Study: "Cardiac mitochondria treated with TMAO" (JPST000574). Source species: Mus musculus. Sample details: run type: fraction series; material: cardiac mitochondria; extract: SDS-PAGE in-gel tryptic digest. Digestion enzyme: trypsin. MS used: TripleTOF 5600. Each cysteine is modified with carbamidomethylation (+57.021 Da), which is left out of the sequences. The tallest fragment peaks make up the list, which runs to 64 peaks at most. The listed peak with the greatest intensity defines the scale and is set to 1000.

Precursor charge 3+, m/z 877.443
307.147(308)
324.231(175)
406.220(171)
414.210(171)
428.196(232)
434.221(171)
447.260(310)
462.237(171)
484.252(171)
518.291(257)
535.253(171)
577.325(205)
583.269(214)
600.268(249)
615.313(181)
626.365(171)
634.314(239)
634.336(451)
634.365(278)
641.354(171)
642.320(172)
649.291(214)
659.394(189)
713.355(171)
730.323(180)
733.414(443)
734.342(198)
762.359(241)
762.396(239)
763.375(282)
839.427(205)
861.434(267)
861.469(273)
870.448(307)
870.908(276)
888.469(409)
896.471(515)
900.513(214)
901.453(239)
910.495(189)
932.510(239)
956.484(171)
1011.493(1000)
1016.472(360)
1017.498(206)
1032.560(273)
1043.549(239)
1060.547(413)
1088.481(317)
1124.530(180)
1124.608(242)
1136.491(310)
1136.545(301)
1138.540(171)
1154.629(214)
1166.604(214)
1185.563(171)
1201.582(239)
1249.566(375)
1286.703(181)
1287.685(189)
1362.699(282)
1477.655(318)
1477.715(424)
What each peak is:
* 307.147 = y2 +CK
* 535.253 = y4 +EV
* 649.291 = y5 +N
* 762.396 = y6 +I
* 861.434 = y7 +V
* 1060.547 = y9 +QA
* 1287.685 = y11 +NL
* 1088.481 = b10
* 1201.582 = b11 +I
Match: IATLDM[Oxidation]PSDQIAANLQAVINEVCK [90%]
Share of listed intensity explained: 14%; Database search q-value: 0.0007; Precursor neutral mass: 2629.307 Da; Order not fixed by the main ion series: I1-Q10, N14-L15, Q16-A17, E21-V22, C23-K24